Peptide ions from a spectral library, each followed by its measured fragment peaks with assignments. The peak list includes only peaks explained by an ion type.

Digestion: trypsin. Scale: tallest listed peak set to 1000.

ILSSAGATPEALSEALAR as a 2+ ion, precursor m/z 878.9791
[1443.7354,62] = y15
[1356.6945,83] = y14
[1285.6680,367] = y13
[1267.6508,48] = y13-H2O
[1228.6437,91] = y12
[1157.6119,340] = y11
[1056.5641,1000] = y10
[1038.5594,32] = y10-H2O
[959.5065,44] = y9
[830.4686,97] = y8
[759.4312,35] = y7
[646.3484,79] = y6
[528.7841,32] = y10(2+)
[454.2620,33] = b5-H2O
[430.2745,54] = y4
[383.2257,39] = b4-H2O
[359.1906,37] = LSSA internal
[314.2053,34] = b3
[301.1496,32] = AGAT internal
[272.1577,30] = ALS internal
[254.1485,35] = ALS-H2O internal
[246.1543,47] = y2
[230.1116,56] = GAT internal
[227.1740,184] = b2
[216.0968,45] = SAG internal
[212.1020,57] = GAT-H2O internal
[201.1225,52] = LS internal
[199.1796,211] = a2
[175.1181,152] = y1
Confidence in the match: 0.99